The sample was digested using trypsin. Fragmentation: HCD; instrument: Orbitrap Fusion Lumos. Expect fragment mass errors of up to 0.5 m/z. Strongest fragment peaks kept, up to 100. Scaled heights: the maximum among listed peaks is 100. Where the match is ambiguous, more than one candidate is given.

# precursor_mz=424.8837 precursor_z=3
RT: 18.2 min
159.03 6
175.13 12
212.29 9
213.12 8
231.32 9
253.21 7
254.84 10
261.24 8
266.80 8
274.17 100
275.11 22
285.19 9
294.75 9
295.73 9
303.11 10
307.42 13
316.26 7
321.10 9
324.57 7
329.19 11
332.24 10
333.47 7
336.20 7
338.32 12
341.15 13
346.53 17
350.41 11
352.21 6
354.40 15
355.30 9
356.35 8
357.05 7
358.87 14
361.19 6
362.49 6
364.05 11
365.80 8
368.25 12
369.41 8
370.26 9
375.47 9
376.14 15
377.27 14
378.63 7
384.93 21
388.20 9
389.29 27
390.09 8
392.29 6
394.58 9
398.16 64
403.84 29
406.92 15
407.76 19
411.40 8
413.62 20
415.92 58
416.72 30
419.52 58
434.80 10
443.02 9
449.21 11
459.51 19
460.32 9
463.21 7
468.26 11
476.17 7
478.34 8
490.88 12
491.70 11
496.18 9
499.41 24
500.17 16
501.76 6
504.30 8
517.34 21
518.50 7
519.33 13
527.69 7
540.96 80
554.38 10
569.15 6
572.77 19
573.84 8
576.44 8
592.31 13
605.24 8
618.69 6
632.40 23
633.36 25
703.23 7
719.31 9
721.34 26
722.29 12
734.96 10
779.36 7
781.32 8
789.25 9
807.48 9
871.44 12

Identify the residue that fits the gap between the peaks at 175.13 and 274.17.
A residue mass of 99.07, that of valine (V), matches the observed gap of 99.04.

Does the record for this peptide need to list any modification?
Yes, record oxidation on M2.

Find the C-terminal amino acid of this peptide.
That is arginine (R).

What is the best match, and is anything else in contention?
KM[Oxidation]EVHDKDVR
Assignment confidence: confident

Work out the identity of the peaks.
175.13 -> y1, 274.17 -> y2, 321.10 -> b5²⁺, 378.63 -> b6²⁺, 388.20 -> b3-NH3, 389.29 -> y3, 434.80 -> y7²⁺, 443.02 -> b7²⁺, 499.41 -> y8²⁺ or y4-H2O, 504.30 -> b4, 517.34 -> y4, 518.50 -> y4 M+1, 540.96 -> b9-H2O²⁺, 572.77 -> y9²⁺, 632.40 -> y5

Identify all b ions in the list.
b4, b5, b6 and b7.

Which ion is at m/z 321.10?
Ion b5²⁺ is the peak at m/z 321.10: the first 5 residues (KMEVH), charge 2+.

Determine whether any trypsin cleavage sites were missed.
2 altogether: after K1 and K7.

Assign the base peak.
m/z 274.17 is labelled y2, which refers to the last 2 residues (VR), charge 1+.